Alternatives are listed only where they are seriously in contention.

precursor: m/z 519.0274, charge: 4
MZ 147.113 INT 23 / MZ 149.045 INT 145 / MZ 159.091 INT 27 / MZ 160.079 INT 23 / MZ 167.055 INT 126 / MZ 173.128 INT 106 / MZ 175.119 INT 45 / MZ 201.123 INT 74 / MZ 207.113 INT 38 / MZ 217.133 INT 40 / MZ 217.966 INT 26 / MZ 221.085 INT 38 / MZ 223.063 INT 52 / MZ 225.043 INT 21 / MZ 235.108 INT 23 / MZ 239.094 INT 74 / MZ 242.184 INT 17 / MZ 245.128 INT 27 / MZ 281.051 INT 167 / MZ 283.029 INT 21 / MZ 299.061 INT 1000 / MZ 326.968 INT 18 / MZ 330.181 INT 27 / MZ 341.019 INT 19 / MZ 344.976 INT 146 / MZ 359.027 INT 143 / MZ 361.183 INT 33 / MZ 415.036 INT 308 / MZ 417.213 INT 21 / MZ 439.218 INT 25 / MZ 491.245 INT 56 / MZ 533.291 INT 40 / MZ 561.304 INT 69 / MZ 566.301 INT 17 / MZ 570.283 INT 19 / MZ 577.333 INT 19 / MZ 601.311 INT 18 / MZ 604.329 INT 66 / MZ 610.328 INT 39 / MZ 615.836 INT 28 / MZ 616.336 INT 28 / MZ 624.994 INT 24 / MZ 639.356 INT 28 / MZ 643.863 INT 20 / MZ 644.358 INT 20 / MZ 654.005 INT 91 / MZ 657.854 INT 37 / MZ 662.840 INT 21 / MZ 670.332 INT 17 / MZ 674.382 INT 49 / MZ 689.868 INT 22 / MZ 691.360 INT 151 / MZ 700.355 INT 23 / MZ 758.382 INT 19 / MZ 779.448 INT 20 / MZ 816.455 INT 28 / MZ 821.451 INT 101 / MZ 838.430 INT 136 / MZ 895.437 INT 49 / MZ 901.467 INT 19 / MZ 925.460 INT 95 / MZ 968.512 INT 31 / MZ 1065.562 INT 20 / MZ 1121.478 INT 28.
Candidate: ISAEDARKHPFFLSLGER
Probability: 99%
Mods: none | Calculated mass: 2072.0803 Da | Matched intensity: 21% | Measured neutral mass: 2072.080 Da | Stretches of unproven order: E4-D5, A6-H9, S14-L15, G16-E17
Assignments: 175.119 (y1), 361.183 (y3), 561.304 (y5), 674.382 (y6), 821.451 (y7), 968.512 (y8), 1065.562 (y9), 533.291 (y9 2+), 779.448 (y13 2+), 901.467 (y15 2+), 601.311 (y15 3+), 624.994 (y16 3+), 654.005 (y17 3+), 201.123 (b2), 700.355 (b12 2+), 691.360 (b12-H2O 2+), 173.128 (a2)

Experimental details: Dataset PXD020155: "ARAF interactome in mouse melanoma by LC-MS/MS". The biological source of the sample is Mus musculus. Sample details: strain: NRAS-mutated mouse melanoma cells; material: cultured melanoma cells; medium: HAM F-12 with 10% fetal bovine serum; extract: anti-ARAF immunoprecipitation, on-bead tryptic digest. Enzymatic digestion was performed using trypsin. Spectra from Q Exactive HF-X, fragmentation method HCD.